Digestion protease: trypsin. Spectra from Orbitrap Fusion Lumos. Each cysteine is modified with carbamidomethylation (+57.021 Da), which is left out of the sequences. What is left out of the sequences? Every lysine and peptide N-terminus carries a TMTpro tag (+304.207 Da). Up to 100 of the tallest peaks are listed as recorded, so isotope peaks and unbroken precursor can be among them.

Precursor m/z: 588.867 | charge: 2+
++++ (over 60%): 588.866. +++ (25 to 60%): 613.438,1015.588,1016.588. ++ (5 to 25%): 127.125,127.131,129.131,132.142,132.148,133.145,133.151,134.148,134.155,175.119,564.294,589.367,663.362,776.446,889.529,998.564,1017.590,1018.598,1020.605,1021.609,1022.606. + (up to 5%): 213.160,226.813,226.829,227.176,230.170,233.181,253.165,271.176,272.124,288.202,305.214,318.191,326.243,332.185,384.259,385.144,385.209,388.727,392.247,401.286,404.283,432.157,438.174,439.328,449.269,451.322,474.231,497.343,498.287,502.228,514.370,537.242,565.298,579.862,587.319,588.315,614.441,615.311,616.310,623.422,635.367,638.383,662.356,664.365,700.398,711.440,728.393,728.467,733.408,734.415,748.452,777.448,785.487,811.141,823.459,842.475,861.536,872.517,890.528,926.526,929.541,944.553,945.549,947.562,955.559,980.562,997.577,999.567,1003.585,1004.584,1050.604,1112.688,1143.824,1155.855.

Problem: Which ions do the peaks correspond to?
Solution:
175.12  y1 +R
288.20  y2 +I
401.29  y3 +L
514.37  y4 +L
613.44  y5 +V
728.47  y6 +D
785.49  y7 +G
392.25  b1 +S
449.27  b2 +G
564.29  b3 +D
663.36  b4 +V
776.45  b5 +L
889.53  b6 +L
271.18  y2-NH3
384.26  y3-NH3
497.34  y4-NH3
711.44  y6-NH3
635.37  a4
748.45  a5
861.54  a6
579.86  prec-H2O++
588.87  prec++
213.16  int. VL
227.18  int. LL
272.12  int. GDV
326.24  int. VLL
385.21  int. GDVL
439.33  int. VLLI
305.21  intact tag
127.13  reporter
127.13  reporter
129.13  reporter
132.14  reporter
132.15  reporter
133.15  reporter
133.15  reporter
134.15  reporter
134.16  reporter
565.30  b3 13C
589.37  prec++ 13C
614.44  y5 13C
664.37  b4 13C
777.45  b5 13C
890.53  b6 13C

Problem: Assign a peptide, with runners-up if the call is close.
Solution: SGDVLLIR - almost certain

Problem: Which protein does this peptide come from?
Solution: Lipoprotein (Bd3070, Q6MIS8), residues 182 to 189.

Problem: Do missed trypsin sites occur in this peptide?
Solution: No, none.